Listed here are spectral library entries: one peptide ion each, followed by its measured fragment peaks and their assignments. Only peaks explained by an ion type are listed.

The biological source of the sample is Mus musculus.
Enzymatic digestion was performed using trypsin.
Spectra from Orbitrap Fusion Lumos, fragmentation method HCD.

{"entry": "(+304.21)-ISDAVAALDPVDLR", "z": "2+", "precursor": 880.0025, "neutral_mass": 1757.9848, "ms2": {"175.119": [10, "y1"],"271.177": [3, "y2-NH3"],"288.203": [73, "y2"],"305.215": [7, "cleaved tag"],"312.155": [6, "int. DPV"],"386.204": [2, "y3-NH3"],"390.303": [8, "a1"],"403.229": [3, "y3"],"418.299": [17, "b1"],"505.330": [3, "b2"],"582.325": [5, "y5-NH3"],"599.351": [100, "y5"],"620.358": [16, "b3"],"691.394": [14, "b4"],"762.467": [3, "a5"],"790.463": [11, "b5"],"861.501": [10, "b6"],"932.540": [10, "b7"],"969.539": [5, "y9"],"1045.622": [5, "b8"],"1068.610": [2, "y10"],"1139.643": [10, "y11"],"1160.647": [19, "b9"],"1341.704": [7, "y13"]}}
Estimated confidence: 0.99

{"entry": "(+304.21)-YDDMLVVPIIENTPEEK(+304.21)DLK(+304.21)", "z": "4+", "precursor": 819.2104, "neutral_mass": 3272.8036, "ms2": {"104.053": [11, "imm. M"],"183.149": [27, "int. PI-CO"],"211.145": [27, "int. PI"],"305.215": [9, "cleaved tag"],"324.228": [10, "int. PII"],"451.320": [26, "y1"],"556.374": [6, "y4++"],"564.404": [21, "y2"],"583.306": [8, "b2"],"698.333": [39, "b3"],"733.941": [61, "y7++"],"775.458": [6, "y8-H2O++"],"784.468": [11, "y8++"],"829.373": [97, "b4"],"841.484": [10, "y9++"],"897.496": [6, "y10-NH3++"],"906.007": [17, "y10++"],"942.457": [100, "b5"],"1041.525": [57, "b6"],"1059.106": [9, "y13-NH3++"],"1067.620": [27, "y13++"],"1140.593": [33, "b7"]}}
Estimated confidence: 0.99

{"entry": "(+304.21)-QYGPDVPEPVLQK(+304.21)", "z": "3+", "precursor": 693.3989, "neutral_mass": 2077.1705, "ms2": {"136.076": [5, "imm. Y"],"169.134": [40, "int. VP-CO"],"197.129": [33, "int. VP"],"199.108": [13, "int. PE-CO"],"213.087": [18, "int. PD"],"227.103": [32, "int. PE"],"270.109": [10, "int. GPD"],"281.679": [5, "y2-NH3++"],"305.215": [12, "cleaved tag"],"310.213": [10, "int. PVL"],"324.156": [11, "int. PEP"],"346.735": [6, "y3++"],"405.279": [6, "a1"],"423.224": [10, "int. VPEP"],"433.173": [5, "int. YGPD"],"433.273": [47, "b1"],"444.796": [28, "y5++"],"451.320": [66, "y1"],"561.370": [6, "y2-H2O"],"562.352": [19, "y2-NH3"],"568.342": [5, "a2"],"579.379": [56, "y2"],"596.337": [26, "b2"],"653.359": [37, "b3"],"791.533": [8, "y4"],"865.439": [100, "b5"],"888.585": [28, "y5"],"936.513": [11, "a6"],"964.508": [56, "b6"],"1114.681": [8, "y7"],"1190.604": [17, "b8"]}}
Estimated confidence: 0.99